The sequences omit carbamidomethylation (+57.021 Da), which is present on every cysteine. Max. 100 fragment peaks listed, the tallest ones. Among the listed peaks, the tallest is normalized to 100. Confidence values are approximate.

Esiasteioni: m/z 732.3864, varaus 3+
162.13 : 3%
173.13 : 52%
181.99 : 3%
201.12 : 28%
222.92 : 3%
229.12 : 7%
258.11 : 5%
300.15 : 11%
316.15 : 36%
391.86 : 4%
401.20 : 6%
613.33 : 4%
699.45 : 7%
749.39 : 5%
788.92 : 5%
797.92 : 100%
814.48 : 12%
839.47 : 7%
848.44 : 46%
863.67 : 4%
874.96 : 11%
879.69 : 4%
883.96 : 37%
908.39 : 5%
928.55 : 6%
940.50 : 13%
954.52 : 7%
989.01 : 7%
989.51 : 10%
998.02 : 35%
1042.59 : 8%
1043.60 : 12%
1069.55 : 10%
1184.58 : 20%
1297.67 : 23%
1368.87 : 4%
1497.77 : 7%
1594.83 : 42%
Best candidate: SIDIATPSILDDDLLEHSLK
Probability: 0.99
Modifications: none; Elemental formula: C96H159N23O35; Monoisotopic mass: 2194.1369 Da; Matched intensity: 85%; Bond coverage: 11 of 19; Source protein: Uncharacterized protein (FEAC_03270, A0A0D8FXL0); Location: 123-142; Precursor neutral mass: 2194.137 Da; Residues the ladder does not order: S1-I2, S8-I9, D13-L15, E16-K20
Assigned peaks:
613.33 y5
954.52 y8
1069.55 y9
1184.58 y10
1297.67 y11
1497.77 y13
749.39 y13++
1594.83 y14
797.92 y14++
848.44 y15++
883.96 y16++
940.50 y17++
998.02 y18++
201.12 b2
316.15 b3
788.92 y14-H2O++
874.96 y16-H2O++
989.01 y18-H2O++
989.51 y18-NH3++
173.13 a2
229.12 internal ID
300.15 internal DIA
Probable co-eluting peptide: DAAYDIDGAIAVLR [z=2] - b3 258.11, y7 699.45, y8 814.48, y10 1042.59

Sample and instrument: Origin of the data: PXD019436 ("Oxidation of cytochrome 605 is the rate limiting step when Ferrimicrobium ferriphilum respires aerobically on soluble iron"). Sample from Ferrimicrobium acidiphilum DSM 19497. The sample: strain: DSM 19497; material: cells. The peptides result from digestion with trypsin. For these measurements the instrument was Orbitrap Fusion and fragmentation was done by HCD.